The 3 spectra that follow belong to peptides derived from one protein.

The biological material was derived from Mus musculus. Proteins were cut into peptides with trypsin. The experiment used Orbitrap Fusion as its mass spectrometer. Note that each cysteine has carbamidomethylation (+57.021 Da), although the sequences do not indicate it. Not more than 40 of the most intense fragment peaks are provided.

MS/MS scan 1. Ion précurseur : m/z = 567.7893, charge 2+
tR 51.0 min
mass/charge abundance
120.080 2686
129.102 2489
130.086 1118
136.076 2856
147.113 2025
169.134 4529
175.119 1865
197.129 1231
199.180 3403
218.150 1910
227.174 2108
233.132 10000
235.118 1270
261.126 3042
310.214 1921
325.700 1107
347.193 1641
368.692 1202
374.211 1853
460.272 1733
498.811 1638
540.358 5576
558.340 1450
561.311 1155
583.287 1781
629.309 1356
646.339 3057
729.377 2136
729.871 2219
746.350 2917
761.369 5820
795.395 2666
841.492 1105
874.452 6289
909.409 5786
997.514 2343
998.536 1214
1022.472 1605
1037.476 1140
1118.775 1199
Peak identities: 147.113 [y1]; 218.150 [y2]; 347.193 [y3]; 460.272 [y4]; 646.339 [y6]; 761.369 [y7]; 874.452 [y8]; 261.126 [b2]; 374.211 [b3]; 129.102 [y1-H2O]; 130.086 [y1-NH3]; 629.309 [y6-NH3]; 197.129 [b2-CH4SO]; 310.214 [b3-CH4SO]; 233.132 [a2]
Leading candidate: M(ox)LLDGEIEAK [firm]

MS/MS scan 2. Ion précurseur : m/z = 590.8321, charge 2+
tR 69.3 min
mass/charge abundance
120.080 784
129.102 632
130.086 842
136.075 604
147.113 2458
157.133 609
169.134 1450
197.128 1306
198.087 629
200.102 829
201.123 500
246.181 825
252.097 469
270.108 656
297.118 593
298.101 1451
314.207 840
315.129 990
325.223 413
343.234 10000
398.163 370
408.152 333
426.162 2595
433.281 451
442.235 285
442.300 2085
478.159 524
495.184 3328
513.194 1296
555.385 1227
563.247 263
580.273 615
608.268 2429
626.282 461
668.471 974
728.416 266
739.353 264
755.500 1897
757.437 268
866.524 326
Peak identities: 147.113 [y1]; 246.181 [y2]; 343.234 [y3]; 442.300 [y4]; 555.385 [y5]; 668.471 [y6]; 755.500 [y7]; 298.101 [b3]; 426.162 [b4]; 513.194 [b5]; 626.282 [b6]; 739.353 [b7]; 129.102 [y1-H2O]; 130.086 [y1-NH3]; 325.223 [y3-H2O]; 866.524 [y8-NH3]; 433.281 [y8-H2O++]; 408.152 [b4-H2O]; 495.184 [b5-H2O]; 608.268 [b6-H2O]; 270.108 [a3]; 398.163 [a4]; 169.134 [int. VP-CO]; 197.128 [int. VP]; 200.102 [int. AQ]; 201.123 [int. SL]; 314.207 [int. SLL]; 315.129 [int. DAQ]
Leading candidate: (pyro)-QDAQSLLVPVK [firm]

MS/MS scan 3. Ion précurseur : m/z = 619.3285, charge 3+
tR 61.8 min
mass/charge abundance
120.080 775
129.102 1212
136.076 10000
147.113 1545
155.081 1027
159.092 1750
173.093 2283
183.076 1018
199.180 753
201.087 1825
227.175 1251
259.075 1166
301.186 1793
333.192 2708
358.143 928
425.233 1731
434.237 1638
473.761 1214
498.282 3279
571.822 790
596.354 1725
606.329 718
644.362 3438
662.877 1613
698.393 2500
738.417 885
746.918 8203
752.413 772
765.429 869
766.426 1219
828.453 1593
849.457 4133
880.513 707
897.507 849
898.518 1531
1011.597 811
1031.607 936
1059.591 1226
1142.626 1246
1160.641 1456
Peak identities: 147.113 [y1]; 333.192 [y2]; 434.237 [y3]; 606.329 [y10++]; 662.877 [y11++]; 698.393 [y12++]; 746.918 [y13++]; 498.282 [y13+++]; 828.453 [y14++]; 201.087 [b2]; 129.102 [y1-H2O]; 738.417 [y13-NH3++]; 183.076 [b2-H2O]; 173.093 [a2]; 136.076 [Imm-Y]; 159.092 [Imm-W]
Leading candidate: EAYPALRPEANPLTWK [firm]

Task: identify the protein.
Alpha-aminoadipic semialdehyde synthase, mitochondrial (Aass, Q99K67).

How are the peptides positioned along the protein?
QDAQSLLVPVK (323-333), EAYPALRPEANPLTWK (746-761), MLLDGEIEAK (884-893).

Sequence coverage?
37 of 926 amino acid residues (4%).